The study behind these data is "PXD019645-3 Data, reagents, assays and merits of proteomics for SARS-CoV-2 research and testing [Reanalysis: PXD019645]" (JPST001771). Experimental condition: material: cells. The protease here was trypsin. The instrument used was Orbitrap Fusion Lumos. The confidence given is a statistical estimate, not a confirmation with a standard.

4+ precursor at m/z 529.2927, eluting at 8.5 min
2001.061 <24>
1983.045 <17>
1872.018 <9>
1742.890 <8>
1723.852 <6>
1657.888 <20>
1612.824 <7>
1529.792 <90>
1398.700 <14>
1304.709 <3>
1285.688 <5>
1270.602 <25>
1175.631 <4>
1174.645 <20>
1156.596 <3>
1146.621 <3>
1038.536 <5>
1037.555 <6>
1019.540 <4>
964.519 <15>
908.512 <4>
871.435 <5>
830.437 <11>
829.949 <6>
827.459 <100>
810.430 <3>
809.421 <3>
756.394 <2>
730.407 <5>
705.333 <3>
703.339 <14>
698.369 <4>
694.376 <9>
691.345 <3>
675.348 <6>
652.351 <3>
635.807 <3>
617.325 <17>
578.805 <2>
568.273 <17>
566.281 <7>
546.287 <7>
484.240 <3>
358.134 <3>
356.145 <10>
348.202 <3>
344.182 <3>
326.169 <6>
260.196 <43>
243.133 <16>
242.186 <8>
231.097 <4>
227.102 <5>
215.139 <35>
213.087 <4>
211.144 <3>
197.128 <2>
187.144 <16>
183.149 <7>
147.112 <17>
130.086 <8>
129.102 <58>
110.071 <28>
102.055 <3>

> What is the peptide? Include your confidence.
1. IETIKPEEPLHPIANGDIK: near certain, 99%

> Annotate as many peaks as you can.
E immonium 102.055 | H immonium 110.071 | y1-H2O 129.102 | y1-NH3 130.086 | y1 147.112 | int. PL-CO 183.149 | int. PL 211.144 | int. ET-H2O 213.087 | a2 215.139 | int. PE 227.102 | int. ET 231.097 | y2-H2O 242.186 | b2 243.133 | y2 260.196 | b3-H2O 326.169 | b3 344.182 | int. PLH 348.202 | int. PEE 356.145 | int. ANGD 358.134 | int. KPEE 484.240 | y5 546.287 | int. PEEPL 566.281 | int. PIANGD 568.273 | y6 617.325 | y12^2+ 652.351 | int. PEEPLH 703.339 | y7 730.407 | y14-H2O^2+ 756.394 | y8-NH3 810.430 | y8 827.459 | y9 964.519 | b9-H2O 1019.540 | b9 1037.555 | y11 1174.645 | y12-H2O 1285.688 | y14 1529.792 | y15 1657.888 | y17 1872.018 | y18-H2O 1983.045 | y18 2001.061

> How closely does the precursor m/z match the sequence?
From the calculated m/z, 529.2928, an error of -0.1 ppm follows.

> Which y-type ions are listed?
y1, y2, y5, y6, y7, y8, y9, y11, y12, y14, y15, y17 and y18.